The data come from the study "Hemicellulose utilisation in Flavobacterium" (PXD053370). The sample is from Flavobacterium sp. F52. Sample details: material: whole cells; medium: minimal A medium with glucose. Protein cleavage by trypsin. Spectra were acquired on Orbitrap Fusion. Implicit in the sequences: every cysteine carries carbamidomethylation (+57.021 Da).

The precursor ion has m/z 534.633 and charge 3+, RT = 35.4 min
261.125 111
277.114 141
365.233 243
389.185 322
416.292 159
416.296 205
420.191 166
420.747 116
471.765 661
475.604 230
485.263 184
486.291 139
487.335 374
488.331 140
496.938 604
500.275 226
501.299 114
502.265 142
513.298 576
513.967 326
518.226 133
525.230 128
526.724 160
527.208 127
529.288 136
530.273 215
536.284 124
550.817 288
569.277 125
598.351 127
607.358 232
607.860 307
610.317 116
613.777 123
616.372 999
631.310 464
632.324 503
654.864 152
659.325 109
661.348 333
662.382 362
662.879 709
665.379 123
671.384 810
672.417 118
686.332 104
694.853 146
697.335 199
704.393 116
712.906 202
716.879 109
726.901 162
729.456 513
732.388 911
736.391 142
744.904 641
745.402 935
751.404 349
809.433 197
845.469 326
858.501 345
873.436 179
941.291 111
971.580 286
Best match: IM(ox)QIEIEIEAIKR, uncertain, 50%; or IM(ox)QLEIEIEAIKR, uncertain, 50%
The sequence fits with Ile and with Leu.
Precursor neutral mass: 1600.877 Da
Peaks accounted for, assuming the first:
m/z 261.125: b2
m/z 365.233: y6 2+
m/z 389.185: b3
m/z 416.296: y3
m/z 420.747: y7-H2O 2+
m/z 486.291: y8 2+
m/z 487.335: y4
m/z 496.938: y12 3+
m/z 502.265: b4
m/z 513.298: p-CH4SO 3+
m/z 518.226: internal-M(ox)QIE
m/z 550.817: y9 2+
m/z 598.351: y10-H2O 2+
m/z 607.358: y10 2+
m/z 607.860: y10 2+ isotope
m/z 616.372: y5
m/z 631.310: b5
m/z 662.382: y11-H2O 2+
m/z 662.879: y11-NH3 2+
m/z 671.384: y11 2+
m/z 712.906: y12-CH4SO 2+
m/z 729.456: y6
m/z 736.391: y12-NH3 2+
m/z 744.904: y12 2+
m/z 745.402: y12 2+ isotope
m/z 809.433: b7-CH4SO
m/z 858.501: y7
m/z 873.436: b7
m/z 971.580: y8